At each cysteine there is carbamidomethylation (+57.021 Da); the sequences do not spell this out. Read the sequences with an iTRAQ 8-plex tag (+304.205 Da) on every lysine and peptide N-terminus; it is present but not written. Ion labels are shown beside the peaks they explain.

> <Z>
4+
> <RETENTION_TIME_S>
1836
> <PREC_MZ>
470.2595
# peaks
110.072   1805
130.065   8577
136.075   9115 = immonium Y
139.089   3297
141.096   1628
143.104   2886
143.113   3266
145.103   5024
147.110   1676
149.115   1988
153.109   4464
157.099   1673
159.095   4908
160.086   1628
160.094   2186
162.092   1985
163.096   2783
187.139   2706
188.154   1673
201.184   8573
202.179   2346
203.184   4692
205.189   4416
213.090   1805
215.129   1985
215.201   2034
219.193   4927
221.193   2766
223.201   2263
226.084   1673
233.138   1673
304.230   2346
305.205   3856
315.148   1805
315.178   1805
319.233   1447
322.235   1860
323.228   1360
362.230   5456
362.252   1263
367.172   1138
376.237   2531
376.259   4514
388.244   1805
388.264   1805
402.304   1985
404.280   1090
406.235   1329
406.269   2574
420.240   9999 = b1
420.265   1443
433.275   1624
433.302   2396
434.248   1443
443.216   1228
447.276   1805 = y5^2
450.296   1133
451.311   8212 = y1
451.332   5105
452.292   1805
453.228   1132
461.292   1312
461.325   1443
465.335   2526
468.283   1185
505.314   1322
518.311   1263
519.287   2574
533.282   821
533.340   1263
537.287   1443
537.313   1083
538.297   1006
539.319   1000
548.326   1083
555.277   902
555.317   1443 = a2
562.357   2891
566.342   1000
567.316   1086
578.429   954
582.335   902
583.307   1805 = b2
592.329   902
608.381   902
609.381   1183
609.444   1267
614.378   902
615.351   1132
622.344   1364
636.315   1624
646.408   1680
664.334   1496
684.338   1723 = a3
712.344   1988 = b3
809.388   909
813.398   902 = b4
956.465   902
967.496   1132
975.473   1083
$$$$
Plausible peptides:
1. DYETATLSEIK (95%)
Monoisotopic mass: 1877.0243 Da | Precursor mass error: -8.2 ppm | Share of listed intensity explained: 16% | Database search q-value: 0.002 | Protein: Actinin alpha 1 (ACTN1, A0ABI8ADT8) | Location: 430-440 | Measured neutral mass: 1877.009 Da

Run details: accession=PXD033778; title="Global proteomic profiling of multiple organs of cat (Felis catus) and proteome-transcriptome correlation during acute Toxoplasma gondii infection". Material from Felis catus was analysed. Sample details: time: 7 days post-infection. Proteins were proteolysed with trypsin. Instrument | TripleTOF 5600.